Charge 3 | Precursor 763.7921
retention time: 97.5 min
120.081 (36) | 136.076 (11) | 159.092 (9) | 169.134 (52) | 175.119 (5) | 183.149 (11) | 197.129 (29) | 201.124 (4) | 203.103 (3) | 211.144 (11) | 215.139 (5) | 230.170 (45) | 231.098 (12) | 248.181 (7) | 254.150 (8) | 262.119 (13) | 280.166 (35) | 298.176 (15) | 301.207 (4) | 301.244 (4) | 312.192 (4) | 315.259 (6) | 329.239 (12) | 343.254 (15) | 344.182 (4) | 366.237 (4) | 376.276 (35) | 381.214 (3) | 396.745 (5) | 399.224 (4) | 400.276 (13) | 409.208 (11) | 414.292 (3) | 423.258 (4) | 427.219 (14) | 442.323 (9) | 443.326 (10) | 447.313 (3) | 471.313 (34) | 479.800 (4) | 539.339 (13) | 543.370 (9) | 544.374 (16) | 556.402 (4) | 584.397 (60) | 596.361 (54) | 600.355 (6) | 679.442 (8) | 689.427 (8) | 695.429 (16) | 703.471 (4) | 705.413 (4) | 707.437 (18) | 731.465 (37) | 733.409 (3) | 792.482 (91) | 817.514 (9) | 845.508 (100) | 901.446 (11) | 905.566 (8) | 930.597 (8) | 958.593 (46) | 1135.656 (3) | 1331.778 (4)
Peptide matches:
#1 (tmt)-VAALFNIPVTELPVGYK(tmt) (confidence 99%)
Elemental formula: C104[13C]8H179N21[15N]2O27
Theoretical neutral mass: 2288.3550 Da
Mass error: -0.2 ppm
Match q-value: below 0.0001
Neutral mass: 2288.354 Da
Residues whose order the peaks leave open: P8-V9, T10-E11
Peak assignments:
y1: 376.276
y2: 539.339
y3: 596.361
y4: 695.429
y5: 792.482
y5²⁺: 396.745
y6: 905.566
y8: 1135.656
y10: 1331.778
b1: 329.239
b2: 400.276
b3: 471.313
b4: 584.397
b5: 731.465
b6: 845.508
b7: 958.593
a1: 301.244
a4: 556.402
a5: 703.471
a6: 817.514
a7: 930.597
PV-CO internal: 169.134
IP-CO internal: 183.149
PV internal: 197.129
VT internal: 201.124
TE-CO internal: 203.103
IP internal: 211.144
TE internal: 231.098
PVG internal: 254.150
FN internal: 262.119
PVT-H2O internal: 280.166
PVT internal: 298.176
TEL internal: 344.182
PVTE internal: 427.219
immonium F: 120.081
immonium Y: 136.076
whole tag: 230.170

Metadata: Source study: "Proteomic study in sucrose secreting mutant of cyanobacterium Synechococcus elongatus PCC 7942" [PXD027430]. Derived from Synechococcus elongatus PCC 7942 = FACHB-805. Sample conditions: strain: PCC 7942. The digesting enzyme was trypsin. Instrument for these spectra: Q Exactive HF.